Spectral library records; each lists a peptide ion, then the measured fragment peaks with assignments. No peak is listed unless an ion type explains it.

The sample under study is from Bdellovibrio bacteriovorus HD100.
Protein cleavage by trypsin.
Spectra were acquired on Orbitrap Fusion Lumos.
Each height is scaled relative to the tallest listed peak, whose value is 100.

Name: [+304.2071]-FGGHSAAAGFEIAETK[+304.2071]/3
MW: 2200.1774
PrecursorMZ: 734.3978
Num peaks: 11
305.214 26 cleaved tag
395.711 15 b5++
422.225 22 b6-H2O++
431.230 19 b6++
451.319 100 y1+
466.748 35 b7++
502.266 17 b8++
530.777 23 b9++
552.367 16 y2+
668.834 19 b11++
752.445 17 y4+
How sure: 99%

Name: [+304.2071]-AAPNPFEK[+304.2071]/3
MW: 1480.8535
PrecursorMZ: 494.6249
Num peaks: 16
212.103 10 int. PN
217.133 26 int. PF-CO
245.128 11 int. PF
305.214 17 cleaved tag
376.251 36 b1+
412.744 11 y4++
419.293 10 a2+
447.288 94 b2+
451.319 58 y1+
545.302 6 y7-NH3++
562.350 15 y2-H2O+
580.362 56 y2+
630.388 8 a4+
658.384 100 b4+
727.431 30 y3+
824.482 10 y4+
How sure: 99%

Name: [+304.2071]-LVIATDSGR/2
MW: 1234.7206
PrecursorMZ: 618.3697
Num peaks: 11
305.214 47 cleaved tag
319.172 84 y3+
390.303 64 a1+
418.298 100 b1+
517.367 44 b2+
609.360 16 precursor-H2O++
630.451 23 b3+
701.487 18 b4+
719.367 19 y7+
818.436 21 y8+
917.565 21 b6+
How sure: 98%

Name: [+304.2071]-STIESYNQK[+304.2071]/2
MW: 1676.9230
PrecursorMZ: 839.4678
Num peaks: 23
305.214 47 cleaved tag
392.247 61 b1+
451.319 100 y1+
493.292 68 b2+
578.381 29 a3+
579.377 57 y2+
588.363 25 b3-H2O+
606.376 73 b3+
693.419 83 y3+
735.420 93 b4+
822.450 66 b5+
830.463 45 precursor-H2O++
830.955 70 precursor-NH3++
856.486 56 y4+
943.516 71 y5+
957.525 21 a6+
967.500 31 b6-H2O+
985.513 50 b6+
1072.560 50 y6+
1099.555 61 b7+
1185.645 34 y7+
1227.615 52 b8+
1286.696 30 y8+
How sure: 99%